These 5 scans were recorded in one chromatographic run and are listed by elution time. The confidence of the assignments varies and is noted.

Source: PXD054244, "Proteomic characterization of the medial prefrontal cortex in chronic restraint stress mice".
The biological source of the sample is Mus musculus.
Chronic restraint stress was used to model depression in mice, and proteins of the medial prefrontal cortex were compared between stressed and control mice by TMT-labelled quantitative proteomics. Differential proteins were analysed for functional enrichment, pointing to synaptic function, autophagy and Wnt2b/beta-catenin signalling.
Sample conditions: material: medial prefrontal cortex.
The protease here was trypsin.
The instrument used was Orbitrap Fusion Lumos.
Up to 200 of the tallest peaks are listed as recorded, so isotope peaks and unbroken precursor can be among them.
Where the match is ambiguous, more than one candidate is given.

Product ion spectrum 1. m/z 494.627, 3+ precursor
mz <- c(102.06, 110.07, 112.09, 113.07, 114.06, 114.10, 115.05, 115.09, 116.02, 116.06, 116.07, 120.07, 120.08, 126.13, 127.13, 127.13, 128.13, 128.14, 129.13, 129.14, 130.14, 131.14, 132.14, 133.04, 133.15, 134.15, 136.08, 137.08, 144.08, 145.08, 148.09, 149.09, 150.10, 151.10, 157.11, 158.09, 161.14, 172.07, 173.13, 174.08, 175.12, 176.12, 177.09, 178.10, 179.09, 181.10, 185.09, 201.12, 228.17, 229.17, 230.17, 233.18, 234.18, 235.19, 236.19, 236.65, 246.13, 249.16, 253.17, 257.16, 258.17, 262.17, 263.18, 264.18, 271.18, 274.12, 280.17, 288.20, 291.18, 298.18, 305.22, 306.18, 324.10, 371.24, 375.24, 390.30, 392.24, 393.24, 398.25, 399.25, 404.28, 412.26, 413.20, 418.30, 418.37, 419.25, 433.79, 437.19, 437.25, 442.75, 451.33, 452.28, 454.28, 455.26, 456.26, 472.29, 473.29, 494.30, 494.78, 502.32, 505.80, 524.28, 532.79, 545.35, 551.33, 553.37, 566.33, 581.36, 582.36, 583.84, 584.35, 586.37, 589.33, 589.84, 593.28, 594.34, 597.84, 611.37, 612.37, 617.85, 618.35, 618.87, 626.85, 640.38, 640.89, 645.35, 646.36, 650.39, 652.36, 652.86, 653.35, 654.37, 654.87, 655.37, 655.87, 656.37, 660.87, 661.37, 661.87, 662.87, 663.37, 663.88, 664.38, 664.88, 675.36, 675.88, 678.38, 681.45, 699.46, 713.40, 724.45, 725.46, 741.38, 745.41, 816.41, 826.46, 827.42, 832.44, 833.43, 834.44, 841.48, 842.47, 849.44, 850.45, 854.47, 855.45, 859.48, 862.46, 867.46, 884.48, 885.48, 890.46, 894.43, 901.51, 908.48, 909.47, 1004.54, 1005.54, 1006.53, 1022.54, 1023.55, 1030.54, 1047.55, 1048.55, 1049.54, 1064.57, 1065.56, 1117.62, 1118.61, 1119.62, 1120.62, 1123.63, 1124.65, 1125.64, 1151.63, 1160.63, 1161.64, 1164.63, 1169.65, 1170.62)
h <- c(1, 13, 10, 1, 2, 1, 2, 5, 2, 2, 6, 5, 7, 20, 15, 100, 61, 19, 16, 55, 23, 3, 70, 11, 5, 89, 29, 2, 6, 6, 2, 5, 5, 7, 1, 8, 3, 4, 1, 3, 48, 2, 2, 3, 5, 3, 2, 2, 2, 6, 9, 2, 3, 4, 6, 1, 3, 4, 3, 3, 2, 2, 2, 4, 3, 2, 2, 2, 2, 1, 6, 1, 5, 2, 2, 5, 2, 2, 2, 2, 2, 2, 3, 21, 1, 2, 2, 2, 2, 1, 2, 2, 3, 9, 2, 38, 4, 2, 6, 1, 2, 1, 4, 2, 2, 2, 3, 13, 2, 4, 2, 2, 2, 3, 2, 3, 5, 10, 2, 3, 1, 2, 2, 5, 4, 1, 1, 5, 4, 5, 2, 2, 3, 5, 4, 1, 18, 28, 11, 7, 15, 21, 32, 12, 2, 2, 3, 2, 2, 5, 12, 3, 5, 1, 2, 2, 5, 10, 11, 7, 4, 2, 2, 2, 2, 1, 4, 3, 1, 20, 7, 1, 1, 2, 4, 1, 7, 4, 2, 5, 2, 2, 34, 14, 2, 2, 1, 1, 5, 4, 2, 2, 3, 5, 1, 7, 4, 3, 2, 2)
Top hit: [+304.2071]-LYC[+57.0215]LRPSLR [99%]
Chemical formula: C60[13C]7H113N17[15N]2O16S; Bonds covered: 7 of 8; Residues the ladder does not order: L4-R5
Annotation: y1 +R 175.12; y2 +L 288.20; y3 +S 375.24; y4 +P 472.29; y4(2+) 236.65; y6(2+) +LR 371.24; y7 +C[+57.0215] 901.51; y8 +Y 1064.57; y8(2+) 532.79; b1 +[+304.2071]-L 418.30; b2 +Y 581.36; b5(2+) +C[+57.0215]LR 505.80; b7(2+) +PS 597.84; y1-H2O 157.11; y1-NH3 158.09; y2-NH3 271.18; y4-H2O 454.28; y4-NH3 455.26; y5-NH3 611.37; y5-NH3(2+) 306.18; y6-NH3 724.45; y7-NH3 884.48; y8-NH3 1047.55; y8-NH3(2+) 524.28; a1 390.30; a2 553.37; a3 713.40; int. SL-CO 173.13; int. PS 185.09; int. SL 201.12; int. C[+57.0215]L-CO 246.13; int. C[+57.0215]L 274.12; int. PSL-H2O 280.17; int. PSL 298.18; int. YC[+57.0215] 324.10; int. YC[+57.0215]L 437.19; immonium R-NH3 112.09; immonium C(cam) 133.04; immonium Y 136.08; tag ion 305.22; reporter 126.13; reporter 127.13; reporter 127.13; reporter 128.13; reporter 128.14; reporter 129.13; reporter 129.14; reporter 130.14; reporter 131.14; reporter 132.14; reporter 133.15; reporter 134.15; immonium Y+i 137.08; y1+i 176.12; y4+i 473.29; b2+i 582.36; y5-NH3+i 612.37; y6-NH3+i 725.46; y7-NH3+i 885.48; y8-NH3+i 1048.55; y8-NH3+2i 1049.54

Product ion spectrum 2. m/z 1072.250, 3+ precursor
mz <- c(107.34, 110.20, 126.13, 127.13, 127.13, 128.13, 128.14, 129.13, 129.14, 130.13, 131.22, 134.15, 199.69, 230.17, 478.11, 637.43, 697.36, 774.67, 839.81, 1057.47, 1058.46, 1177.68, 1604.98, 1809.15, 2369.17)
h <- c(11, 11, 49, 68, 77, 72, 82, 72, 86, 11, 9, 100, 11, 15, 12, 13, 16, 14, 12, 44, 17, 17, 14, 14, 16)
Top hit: [+304.2071]-NYDMNDLPGPPSK[+304.2071]PQVTDVSK[+304.2071] [60%]; alternatively other [40%]
Annotation: y3 +VSK[+304.2071] 637.43; y8 1177.68; b6 1057.47; reporter 126.13; reporter 127.13; reporter 127.13; reporter 128.13; reporter 128.14; reporter 129.13; reporter 129.14; reporter 130.13; reporter 134.15; b6+i 1058.46

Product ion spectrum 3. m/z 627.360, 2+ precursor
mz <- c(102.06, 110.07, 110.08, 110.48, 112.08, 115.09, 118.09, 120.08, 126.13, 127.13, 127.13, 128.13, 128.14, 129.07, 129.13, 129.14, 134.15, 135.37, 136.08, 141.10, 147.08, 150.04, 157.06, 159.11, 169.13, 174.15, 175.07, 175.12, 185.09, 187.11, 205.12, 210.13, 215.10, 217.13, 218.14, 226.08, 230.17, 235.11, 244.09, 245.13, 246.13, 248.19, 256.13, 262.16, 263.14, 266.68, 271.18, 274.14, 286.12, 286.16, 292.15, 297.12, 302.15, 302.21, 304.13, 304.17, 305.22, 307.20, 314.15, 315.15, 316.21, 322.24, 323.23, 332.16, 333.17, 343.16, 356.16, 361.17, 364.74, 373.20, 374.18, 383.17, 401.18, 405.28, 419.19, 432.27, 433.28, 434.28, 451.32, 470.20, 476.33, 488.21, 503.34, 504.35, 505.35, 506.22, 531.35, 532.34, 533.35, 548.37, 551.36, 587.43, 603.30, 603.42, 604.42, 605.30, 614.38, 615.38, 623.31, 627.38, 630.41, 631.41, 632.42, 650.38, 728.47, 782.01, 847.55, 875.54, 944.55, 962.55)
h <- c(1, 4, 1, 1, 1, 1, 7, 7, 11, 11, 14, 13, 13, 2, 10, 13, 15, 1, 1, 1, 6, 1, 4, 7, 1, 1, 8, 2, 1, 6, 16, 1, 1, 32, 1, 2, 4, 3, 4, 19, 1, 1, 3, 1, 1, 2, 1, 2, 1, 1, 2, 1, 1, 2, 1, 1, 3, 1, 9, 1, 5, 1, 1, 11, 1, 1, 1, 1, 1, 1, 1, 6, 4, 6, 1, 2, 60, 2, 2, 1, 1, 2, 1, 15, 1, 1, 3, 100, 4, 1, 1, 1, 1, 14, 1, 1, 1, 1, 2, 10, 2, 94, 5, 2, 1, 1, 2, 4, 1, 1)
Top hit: [+304.2071]-QVVPFSSSV [99%]
Chemical formula: C51[13C]7H93N11[15N]2O17; Bonds covered: 8 of 8; Residues the ladder does not order: none
Annotation: y1 +V 118.09; y2 +S 205.12; y3 +S 292.15; y6 +PFS 623.31; b1 +[+304.2071]-Q 433.28; b2 +V 532.34; b3 +V 631.41; b4 +P 728.47; b5 +F 875.54; y2-H2O 187.11; y3-H2O 274.14; y4-H2O 361.17; y6-H2O 605.30; b3-NH3 614.38; b6-H2O 944.55; a1 405.28; a2 504.35; a3 603.42; int. SS-CO 147.08; int. SS-H2O 157.06; int. SS 175.07; int. PF-CO 217.13; int. FS 235.11; int. PF 245.13; int. PFS-H2O 314.15; int. PFS 332.16; int. PFSS 419.19; immonium F 120.08; tag ion 305.22; reporter 126.13; reporter 127.13; reporter 127.13; reporter 128.13; reporter 128.14; reporter 129.13; reporter 129.14; reporter 134.15; int. PF-CO+i 218.14; int. PF+i 246.13; int. PFS-H2O+i 315.15; int. PFS+i 333.17; b1+i 434.28; a2+i 505.35; b2+i 533.35; a3+i 604.42; b3-NH3+i 615.38; b3+i 632.42

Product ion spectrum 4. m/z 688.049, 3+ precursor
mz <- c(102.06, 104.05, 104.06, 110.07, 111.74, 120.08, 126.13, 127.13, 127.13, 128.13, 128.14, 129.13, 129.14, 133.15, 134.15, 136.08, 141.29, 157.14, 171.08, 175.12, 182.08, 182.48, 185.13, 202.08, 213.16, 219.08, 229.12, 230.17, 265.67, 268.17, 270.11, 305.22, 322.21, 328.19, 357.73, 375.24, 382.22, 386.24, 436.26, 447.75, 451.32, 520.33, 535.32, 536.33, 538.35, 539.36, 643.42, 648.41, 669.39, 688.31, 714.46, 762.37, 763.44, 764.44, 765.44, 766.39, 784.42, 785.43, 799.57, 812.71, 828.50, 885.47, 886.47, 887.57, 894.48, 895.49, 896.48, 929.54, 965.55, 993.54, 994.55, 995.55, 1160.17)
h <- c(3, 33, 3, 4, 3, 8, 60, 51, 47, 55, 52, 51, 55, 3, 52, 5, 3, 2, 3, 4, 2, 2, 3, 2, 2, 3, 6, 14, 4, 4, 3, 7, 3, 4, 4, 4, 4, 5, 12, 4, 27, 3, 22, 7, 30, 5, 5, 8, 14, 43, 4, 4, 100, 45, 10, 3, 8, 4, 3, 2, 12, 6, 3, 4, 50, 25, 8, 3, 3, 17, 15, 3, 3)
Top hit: [+304.2071]-MVIDMVLATDMSK[+304.2071] [99%]
Chemical formula: C77[13C]14H158N16[15N]4O26S3; Bonds covered: 11 of 12; Residues the ladder does not order: L7-A8
Annotation: y1 +K[+304.2071] 451.32; y2 +S 538.35; y3 +M 669.39; y4 +D 784.42; y5 +T 885.47; b1 +[+304.2071]-M 436.26; b2 +V 535.32; b3 +I 648.41; b4 +D 763.44; b5 +M 894.48; b6 +V 993.54; a6 965.55; int. LA-CO 157.14; int. LA 185.13; int. VI 213.16; int. MS 219.08; int. ID 229.12; int. VID 328.19; immonium M 104.05; tag ion 305.22; reporter 126.13; reporter 127.13; reporter 127.13; reporter 128.13; reporter 128.14; reporter 129.13; reporter 129.14; reporter 133.15; reporter 134.15; b2+i 536.33; y2+i 539.36; b4+i 764.44; b4+2i 765.44; y4+i 785.43; y5+i 886.47; b5+i 895.49; b6+i 994.55; b6+2i 995.55

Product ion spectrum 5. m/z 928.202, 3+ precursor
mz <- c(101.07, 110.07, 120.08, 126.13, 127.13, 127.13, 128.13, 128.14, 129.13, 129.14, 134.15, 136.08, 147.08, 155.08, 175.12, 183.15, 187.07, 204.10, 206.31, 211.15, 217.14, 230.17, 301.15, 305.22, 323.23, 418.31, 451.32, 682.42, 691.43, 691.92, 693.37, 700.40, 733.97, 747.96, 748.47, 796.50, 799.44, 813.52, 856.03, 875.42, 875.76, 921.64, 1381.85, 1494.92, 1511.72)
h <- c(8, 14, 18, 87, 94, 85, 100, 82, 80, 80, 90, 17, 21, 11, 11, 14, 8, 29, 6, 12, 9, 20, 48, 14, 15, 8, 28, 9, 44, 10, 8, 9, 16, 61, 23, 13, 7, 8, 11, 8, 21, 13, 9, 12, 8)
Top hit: [+304.2071]-LK[+304.2071]APFSELPFLPLYQEPGQ [90%]
Chemical formula: C121[13C]14H206N24[15N]4O34; Bonds covered: 8 of 18; Residues the ladder does not order: K2-A3, P4-E7, F10-E16
Annotation: y1 +Q 147.08; y2 +G 204.10; y3 +P 301.15; b1 +[+304.2071]-L 418.31; b3 +K[+304.2071]A 921.64; b7 1381.85; b7(2+) 691.43; b8 +L 1494.92; b8(2+) 747.96; b9(2+) +P 796.50; y2-NH3 187.07; b7-H2O(2+) 682.42; int. PG 155.08; int. LP-CO 183.15; int. LP 211.15; int. K[+304.2071]APF 748.47; immonium Q 101.07; immonium F 120.08; immonium Y 136.08; tag ion 305.22; reporter 126.13; reporter 127.13; reporter 127.13; reporter 128.13; reporter 128.14; reporter 129.13; reporter 129.14; reporter 134.15